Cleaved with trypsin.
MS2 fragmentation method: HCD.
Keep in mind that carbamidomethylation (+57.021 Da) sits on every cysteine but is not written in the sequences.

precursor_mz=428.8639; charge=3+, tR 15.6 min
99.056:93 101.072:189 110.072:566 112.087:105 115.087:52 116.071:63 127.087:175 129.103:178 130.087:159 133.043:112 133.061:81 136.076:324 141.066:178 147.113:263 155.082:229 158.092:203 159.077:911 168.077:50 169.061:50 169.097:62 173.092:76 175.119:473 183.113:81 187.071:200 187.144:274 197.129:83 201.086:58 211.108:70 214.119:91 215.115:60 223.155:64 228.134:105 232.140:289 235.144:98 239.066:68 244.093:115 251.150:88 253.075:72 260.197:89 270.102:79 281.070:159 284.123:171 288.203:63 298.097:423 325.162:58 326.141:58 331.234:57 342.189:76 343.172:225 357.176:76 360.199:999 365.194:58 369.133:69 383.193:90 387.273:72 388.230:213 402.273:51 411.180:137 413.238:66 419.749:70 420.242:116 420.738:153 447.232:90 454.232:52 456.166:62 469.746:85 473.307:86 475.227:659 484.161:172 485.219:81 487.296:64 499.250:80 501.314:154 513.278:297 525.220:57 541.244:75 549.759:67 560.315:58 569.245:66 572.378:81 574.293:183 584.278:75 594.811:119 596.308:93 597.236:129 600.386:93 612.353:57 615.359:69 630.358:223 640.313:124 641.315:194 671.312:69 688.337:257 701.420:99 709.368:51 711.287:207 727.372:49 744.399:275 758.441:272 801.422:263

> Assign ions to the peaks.
y(1) +R at 175.119 | y(2) +G at 232.140 | y(3) +Q at 360.199 | y(4) +D at 475.227 | y(5) +V at 574.293 | y(6) +N at 688.337 | y(7) +L at 801.422 | y(8)++ +H at 469.746 | y(9)++ +C at 549.759 | b(2) +DA at 187.071 | b(4) +CH at 484.161 | b(6) +LN at 711.287 | y(1)-NH3 at 158.092 | y(2)-NH3 at 215.115 | y(3)-H2O at 342.189 | y(3)-NH3 at 343.172 | y(6)-NH3 at 671.312 | y(9)-NH3++ at 541.244 | b(2)-H2O at 169.061 | a(2) at 159.077 | a(4) at 456.166 | int. NV at 214.119 | int. HL-CO at 223.155 | int. LN at 228.134 | int. DQ at 244.093 | int. HL at 251.150 | int. CH-CO at 270.102 | int. CH at 298.097 | int. HLN at 365.194 | int. ACH at 369.133 | int. CHL at 411.180 | int. CHLN at 525.220 | immonium Q at 101.072 | immonium H at 110.072 | immonium R-NH3 at 112.087 | immonium C(cam) at 133.043

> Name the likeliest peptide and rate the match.
DACHLNVDQGR
Posterior probability: 0.99

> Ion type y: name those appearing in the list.
y1, y2, y3, y4, y5, y6, y7, y8 and y9.

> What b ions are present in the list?
b2, b4 and b6.